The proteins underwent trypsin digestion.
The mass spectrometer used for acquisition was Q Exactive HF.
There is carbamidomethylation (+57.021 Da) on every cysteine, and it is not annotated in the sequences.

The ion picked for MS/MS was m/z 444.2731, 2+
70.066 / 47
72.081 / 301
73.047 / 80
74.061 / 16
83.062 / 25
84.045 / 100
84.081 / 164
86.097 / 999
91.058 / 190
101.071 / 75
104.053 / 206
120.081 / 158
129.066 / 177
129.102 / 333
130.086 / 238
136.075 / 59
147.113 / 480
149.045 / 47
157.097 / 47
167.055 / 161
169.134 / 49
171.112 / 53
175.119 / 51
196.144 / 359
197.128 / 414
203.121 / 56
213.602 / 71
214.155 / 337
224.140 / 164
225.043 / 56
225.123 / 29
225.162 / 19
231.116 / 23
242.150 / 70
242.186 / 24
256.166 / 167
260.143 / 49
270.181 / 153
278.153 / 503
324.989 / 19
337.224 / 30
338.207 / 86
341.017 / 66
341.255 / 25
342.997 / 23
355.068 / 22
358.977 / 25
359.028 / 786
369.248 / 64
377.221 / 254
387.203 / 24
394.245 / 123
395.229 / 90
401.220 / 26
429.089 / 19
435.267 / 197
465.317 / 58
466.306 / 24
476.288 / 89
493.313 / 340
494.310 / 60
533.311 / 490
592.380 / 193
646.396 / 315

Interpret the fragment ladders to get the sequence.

A neutral mass of 886.532 Da follows from the precursor at m/z 444.2731 with charge 2+.

y series (read from the C-terminus; start 19.018, water plus a proton):
y1 147.113: +128.095 = K
y2 278.153: +131.040 = M
y3 377.221: +99.068 = V
y4 476.288: +99.067 = V
y5 533.311: +57.023 = G
y6 646.396: +113.085 = L/I
Delta mass, final y ion to intact peptide (MH+): 241.14 = maybe L/I + Q; order not shown

Sequence with mass gaps: [241.14]LGVVMK. Read L as L or I.

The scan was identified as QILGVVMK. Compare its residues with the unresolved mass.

- QI: calculated 241.143, observed 241.14
Whole peptide: calculated 886.531 Da, measured 886.532.

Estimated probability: 0.99
Matched peaks:
72.081	V immonium
84.045	Q-NH3 immonium
84.081	K-NH3 immonium
86.097	L/I immonium
101.071	a1
104.053	M immonium
129.102	y1-H2O
130.086	y1-NH3
147.113	y1
157.097	internal-GV
171.112	internal-LG
203.121	internal-VM-CO
214.155	a2
224.140	b2-H2O
225.123	b2-NH3
231.116	internal-VM
242.150	b2
256.166	internal-GVV
260.143	y2-H2O
270.181	internal-LGV
278.153	y2
337.224	b3-H2O
338.207	b3-NH3
369.248	internal-LGVV
377.221	y3
387.203	internal-GVVM
394.245	b4-H2O
395.229	b4-NH3
435.267	parent-H2O 2+
476.288	y4
493.313	b5-H2O
533.311	y5
592.380	b6-H2O
646.396	y6